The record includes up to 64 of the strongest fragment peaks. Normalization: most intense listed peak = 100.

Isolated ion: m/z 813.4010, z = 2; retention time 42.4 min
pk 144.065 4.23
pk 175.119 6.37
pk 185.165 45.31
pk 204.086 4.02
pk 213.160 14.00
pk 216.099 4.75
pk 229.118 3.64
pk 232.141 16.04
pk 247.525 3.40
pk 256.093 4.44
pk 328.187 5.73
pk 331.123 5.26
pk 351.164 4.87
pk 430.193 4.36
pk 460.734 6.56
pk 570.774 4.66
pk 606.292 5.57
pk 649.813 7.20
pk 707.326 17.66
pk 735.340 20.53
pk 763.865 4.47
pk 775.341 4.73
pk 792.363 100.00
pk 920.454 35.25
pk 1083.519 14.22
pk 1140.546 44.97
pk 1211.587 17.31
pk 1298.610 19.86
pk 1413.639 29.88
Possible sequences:
- VIDSAGYKGPNYEGR 99%
Mods: none; Chemical formula: C71H108N20O24; Monoisotopic mass: 1624.7845 Da; Precursor error: +1.8 ppm; Matched intensity: 94%; Backbone bonds with an ion: 11 of 14; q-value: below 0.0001; Protein's organism: Equus caballus; Measured neutral mass: 1624.787 Da
What each peak is:
175.12: y1
185.17: a2
213.16: b2
216.10: SAG internal
229.12: ID internal
232.14: y2
328.19: b3
331.12: DSAG internal
460.73: y8++
570.77: y10++
606.29: y11++
649.81: y12++
707.33: y13++
735.34: y6
763.87: y14++
775.34: y7-NH3
792.36: y7
920.45: y8
1083.52: y9
1140.55: y10
1211.59: y11
1298.61: y12
1413.64: y13

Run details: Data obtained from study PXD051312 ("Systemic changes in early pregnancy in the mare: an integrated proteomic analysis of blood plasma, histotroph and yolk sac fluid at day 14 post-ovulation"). Species: Equus caballus. Digestion enzyme: trypsin. The spectra were recorded with HCD fragmentation.